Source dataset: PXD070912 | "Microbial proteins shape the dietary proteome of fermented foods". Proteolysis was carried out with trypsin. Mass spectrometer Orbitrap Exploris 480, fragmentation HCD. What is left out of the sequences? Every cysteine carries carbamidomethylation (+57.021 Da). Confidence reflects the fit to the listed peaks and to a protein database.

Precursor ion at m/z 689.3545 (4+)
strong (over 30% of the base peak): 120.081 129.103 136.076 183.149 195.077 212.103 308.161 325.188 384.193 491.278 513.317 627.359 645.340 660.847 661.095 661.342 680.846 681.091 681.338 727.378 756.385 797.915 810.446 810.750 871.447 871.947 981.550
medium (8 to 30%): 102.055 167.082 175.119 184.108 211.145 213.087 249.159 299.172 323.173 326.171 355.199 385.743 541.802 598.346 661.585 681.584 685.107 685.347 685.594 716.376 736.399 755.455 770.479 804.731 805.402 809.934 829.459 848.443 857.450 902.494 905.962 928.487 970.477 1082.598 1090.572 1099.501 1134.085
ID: NPIYSNNFGKFFEITPEKNPQLR via the M+1 peak (strong)
Calculated mass: 2752.3973 Da
Explained intensity: 36%
Bond coverage: 12 of 22
Stretches of unproven order: N1-P2, Y4-F8, G9-K10, F12-E13, P16-E17, P20-L22
Peaks accounted for: 175.119 = y1 | 513.317 = y4 | 627.359 = y5 | 755.455 = y6 | 981.550 = y8 | 491.278 = y8²⁺ | 1082.598 = y9 | 541.802 = y9²⁺ | 598.346 = y10²⁺ | 736.399 = y12²⁺ | 809.934 = y13²⁺ | 902.494 = y15²⁺ | 212.103 = b2 | 325.188 = b3 | 195.077 = b2-NH3 | 308.161 = b3-NH3 | 184.108 = a2 | 355.199 = int(PEK) | 102.055 = imm. E | 120.081 = imm. F | 136.076 = imm. Y